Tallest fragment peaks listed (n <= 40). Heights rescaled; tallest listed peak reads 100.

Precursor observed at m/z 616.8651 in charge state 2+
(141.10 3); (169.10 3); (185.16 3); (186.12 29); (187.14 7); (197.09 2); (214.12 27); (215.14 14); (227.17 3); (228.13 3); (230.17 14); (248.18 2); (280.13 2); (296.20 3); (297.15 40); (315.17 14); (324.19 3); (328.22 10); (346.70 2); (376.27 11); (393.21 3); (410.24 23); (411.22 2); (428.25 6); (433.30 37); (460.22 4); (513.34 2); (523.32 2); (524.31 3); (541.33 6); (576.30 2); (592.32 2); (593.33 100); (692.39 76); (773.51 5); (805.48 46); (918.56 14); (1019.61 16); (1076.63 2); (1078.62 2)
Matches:
#1 NVTLLVC(cam)GK(tmt) | firm, 99%
Modifications: carbamidomethylation on C7 and a TMT 6/10/11-plex tag on K9
Mass error: -0.4 ppm
Matched intensity: 93%
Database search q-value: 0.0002
From protein: PDZ domain-containing protein (PDZK1, A0ABI7ZKX1)
Position in protein: 522-530
Species: Felis catus
Residues whose order the peaks leave open: N1-V2
Explained peaks: 376.27 -> y1 +K(tmt), 433.30 -> y2 +G, 593.33 -> y3 +C(cam), 692.39 -> y4 +V, 346.70 -> y4++, 805.48 -> y5 +L, 918.56 -> y6 +L, 1019.61 -> y7 +T, 214.12 -> b2 +NV, 315.17 -> b3 +T, 428.25 -> b4 +L, 541.33 -> b5 +L, 576.30 -> y3-NH3, 197.09 -> b2-NH3, 297.15 -> b3-H2O, 410.24 -> b4-H2O, 411.22 -> b4-NH3, 523.32 -> b5-H2O, 524.31 -> b5-NH3, 186.12 -> a2, 513.34 -> a5, 187.14 -> internal-TL-CO, 215.14 -> internal-TL, 227.17 -> internal-LL, 328.22 -> internal-TLL, 230.17 -> cleaved tag

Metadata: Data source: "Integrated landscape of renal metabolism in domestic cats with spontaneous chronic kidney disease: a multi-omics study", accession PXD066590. Species of origin: Felis catus. Experimental condition: material: kidney cortex. The digest was prepared with trypsin. The mass spectrometer used for acquisition was Orbitrap Fusion Lumos.